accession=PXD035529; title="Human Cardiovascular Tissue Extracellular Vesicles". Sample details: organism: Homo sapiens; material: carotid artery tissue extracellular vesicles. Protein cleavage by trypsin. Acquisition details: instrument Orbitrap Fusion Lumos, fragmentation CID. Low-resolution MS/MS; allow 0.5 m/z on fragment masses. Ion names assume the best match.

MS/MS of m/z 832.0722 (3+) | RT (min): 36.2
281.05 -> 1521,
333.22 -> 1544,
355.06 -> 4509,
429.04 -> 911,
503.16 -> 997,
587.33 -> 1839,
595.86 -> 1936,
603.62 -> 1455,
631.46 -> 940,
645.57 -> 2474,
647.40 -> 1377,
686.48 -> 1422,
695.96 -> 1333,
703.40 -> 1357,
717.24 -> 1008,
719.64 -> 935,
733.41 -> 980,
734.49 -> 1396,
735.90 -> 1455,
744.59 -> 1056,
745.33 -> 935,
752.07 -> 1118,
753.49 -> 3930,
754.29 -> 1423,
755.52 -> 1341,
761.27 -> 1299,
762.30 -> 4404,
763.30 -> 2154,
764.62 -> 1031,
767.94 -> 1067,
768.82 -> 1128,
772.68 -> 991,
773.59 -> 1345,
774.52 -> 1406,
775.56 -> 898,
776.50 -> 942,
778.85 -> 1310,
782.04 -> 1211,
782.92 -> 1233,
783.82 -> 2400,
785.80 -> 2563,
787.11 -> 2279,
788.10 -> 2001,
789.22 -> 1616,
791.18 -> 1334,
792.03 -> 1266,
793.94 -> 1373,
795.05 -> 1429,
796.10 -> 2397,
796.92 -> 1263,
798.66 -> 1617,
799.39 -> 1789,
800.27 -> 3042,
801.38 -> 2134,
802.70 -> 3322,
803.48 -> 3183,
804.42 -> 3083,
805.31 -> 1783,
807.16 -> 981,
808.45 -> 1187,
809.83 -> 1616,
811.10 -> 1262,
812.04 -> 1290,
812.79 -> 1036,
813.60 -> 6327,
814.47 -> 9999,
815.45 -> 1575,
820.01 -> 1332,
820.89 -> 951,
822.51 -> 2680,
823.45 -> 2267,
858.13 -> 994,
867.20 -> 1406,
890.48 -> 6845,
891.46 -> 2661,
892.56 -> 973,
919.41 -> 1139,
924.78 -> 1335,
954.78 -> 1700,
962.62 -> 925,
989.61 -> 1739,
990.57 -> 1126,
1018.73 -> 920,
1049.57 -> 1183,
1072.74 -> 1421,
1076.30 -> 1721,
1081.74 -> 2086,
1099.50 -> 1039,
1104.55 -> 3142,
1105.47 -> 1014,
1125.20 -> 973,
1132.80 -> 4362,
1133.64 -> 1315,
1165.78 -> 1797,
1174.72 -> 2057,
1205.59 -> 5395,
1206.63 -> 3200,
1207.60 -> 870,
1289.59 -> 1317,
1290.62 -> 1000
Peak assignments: y3 +SVK = 333.22, y6 +NSI = 647.40, y7 +D = 762.30, y8 +Q = 890.48, y9 +V = 989.61, y10 +D = 1104.55, y11 +T = 1205.59, y11²⁺ = 603.62, y17²⁺ = 954.78, y18²⁺ +K = 1018.73, y19²⁺ +D = 1076.30, y20²⁺ +I = 1132.80, b5 = 587.33, b10²⁺ = 595.86, b11 +V = 1289.59, b11²⁺ = 645.57, b12²⁺ +T = 695.96, b13²⁺ +D = 753.49, b14²⁺ +V = 802.70, b15²⁺ +Q = 867.20, b19²⁺ = 1081.74, b20²⁺ +S = 1125.20, b21²⁺ +V = 1174.72, y14²⁺ or y21³⁺ = 798.66, y7 isotope = 763.30, y8 isotope = 891.46, y9 isotope = 990.57, y10 isotope = 1105.47, y11 isotope = 1206.63, b11 isotope = 1290.62
Potential peptides:
1. TEIDKPSQM(+31.99)QVTDVQDNSISVK | strong
Modified residues: dioxidation on M9
Formula: C102H172N28O42S
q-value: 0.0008
From protein: Fibronectin (FN1, P02751)
Position in protein: 1631-1652
Protein's organism: Homo sapiens
Order not shown by the fragments: T1-E2, P6-Q10, N17-I19